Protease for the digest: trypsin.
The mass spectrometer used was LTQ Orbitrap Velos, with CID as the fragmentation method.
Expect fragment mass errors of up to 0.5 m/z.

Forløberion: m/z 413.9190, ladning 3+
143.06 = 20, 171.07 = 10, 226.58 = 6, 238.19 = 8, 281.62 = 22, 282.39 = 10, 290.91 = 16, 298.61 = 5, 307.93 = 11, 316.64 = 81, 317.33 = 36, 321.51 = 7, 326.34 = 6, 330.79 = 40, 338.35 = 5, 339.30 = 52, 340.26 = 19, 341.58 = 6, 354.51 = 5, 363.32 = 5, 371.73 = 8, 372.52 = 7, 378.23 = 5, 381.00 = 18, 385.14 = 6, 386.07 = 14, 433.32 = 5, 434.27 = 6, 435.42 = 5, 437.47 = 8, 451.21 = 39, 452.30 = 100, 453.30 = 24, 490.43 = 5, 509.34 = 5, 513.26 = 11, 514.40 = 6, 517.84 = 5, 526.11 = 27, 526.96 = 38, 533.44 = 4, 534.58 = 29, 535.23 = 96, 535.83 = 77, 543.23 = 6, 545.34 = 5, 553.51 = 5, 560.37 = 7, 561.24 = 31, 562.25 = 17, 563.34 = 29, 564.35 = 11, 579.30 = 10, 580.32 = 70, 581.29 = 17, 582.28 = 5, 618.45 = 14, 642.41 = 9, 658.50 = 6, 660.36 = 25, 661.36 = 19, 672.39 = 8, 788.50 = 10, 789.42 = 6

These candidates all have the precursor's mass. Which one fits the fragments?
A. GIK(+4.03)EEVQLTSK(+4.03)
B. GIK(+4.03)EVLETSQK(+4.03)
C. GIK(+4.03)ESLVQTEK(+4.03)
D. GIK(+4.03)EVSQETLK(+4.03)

Chosen: A (GIK(+4.03)EEVQLTSK(+4.03)).

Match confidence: confident, 99%
Annotated peaks: 452.30 [y4], 535.23 [y9^2], 580.32 [y5], 339.30 [y3], 330.79 [b6^2], 451.21 [b8^2], 561.24 [b5], 563.34 [y5-NH3], 660.36 [b6], 453.30 [y4+i], 281.62 [b5^2 or y5-H2O^2], 143.06 [a2], 581.29 [y5+i], 290.91 [y5^2], 564.35 [y5-NH3+i], 171.07 [b2], 788.50 [b7], 238.19 [y2], 434.27 [y4-H2O], 789.42 [b7+i], 545.34 [b10^2]